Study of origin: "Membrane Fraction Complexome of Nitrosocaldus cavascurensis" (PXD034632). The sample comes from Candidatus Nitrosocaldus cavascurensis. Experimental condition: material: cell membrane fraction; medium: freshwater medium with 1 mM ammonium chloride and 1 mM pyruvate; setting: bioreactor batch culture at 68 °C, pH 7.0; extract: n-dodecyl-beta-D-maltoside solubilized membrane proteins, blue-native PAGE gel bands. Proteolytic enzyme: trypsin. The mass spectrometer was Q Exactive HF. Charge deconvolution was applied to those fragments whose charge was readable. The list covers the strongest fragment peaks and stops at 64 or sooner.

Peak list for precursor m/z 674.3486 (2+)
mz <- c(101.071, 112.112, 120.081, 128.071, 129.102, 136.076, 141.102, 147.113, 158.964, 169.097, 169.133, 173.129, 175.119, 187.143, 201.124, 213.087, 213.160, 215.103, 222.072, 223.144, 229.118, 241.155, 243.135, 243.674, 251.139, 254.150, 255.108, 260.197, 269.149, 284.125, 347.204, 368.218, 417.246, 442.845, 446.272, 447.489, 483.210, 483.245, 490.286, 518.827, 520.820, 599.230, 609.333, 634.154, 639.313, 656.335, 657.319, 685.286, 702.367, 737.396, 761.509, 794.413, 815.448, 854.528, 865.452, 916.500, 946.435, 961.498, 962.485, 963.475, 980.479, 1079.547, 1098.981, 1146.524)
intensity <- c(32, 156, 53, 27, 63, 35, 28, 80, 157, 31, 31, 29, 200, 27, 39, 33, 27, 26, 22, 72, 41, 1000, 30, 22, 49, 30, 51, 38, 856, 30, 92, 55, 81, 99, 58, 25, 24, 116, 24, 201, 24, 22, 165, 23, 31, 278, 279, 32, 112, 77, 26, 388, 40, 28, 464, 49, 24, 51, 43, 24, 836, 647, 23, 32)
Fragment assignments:
101.07	Imm-Q
128.07	a1
136.08	Imm-Y
173.13	internal VT-CO
175.12	y1
201.12	internal VT
213.16	internal LV
215.10	internal VD
241.16	a2
251.14	b2-H2O
269.15	b2
347.20	y3
368.22	b3
446.27	y4
483.25	b4
609.33	y5
737.40	y6
794.41	y7
865.45	y8
980.48	y9
1079.55	y10
Assignment: [Delta:H(2)C(2)]-ELVDAGQYVTAR 85%
PTMs: an acetaldehyde adduct on the N-terminus
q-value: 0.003
Protein: Putative membrane protein (NCAV_0243, A0A2K5AP76)
Location: 217-228
Stretches of unproven order: E1-L2, T10-A11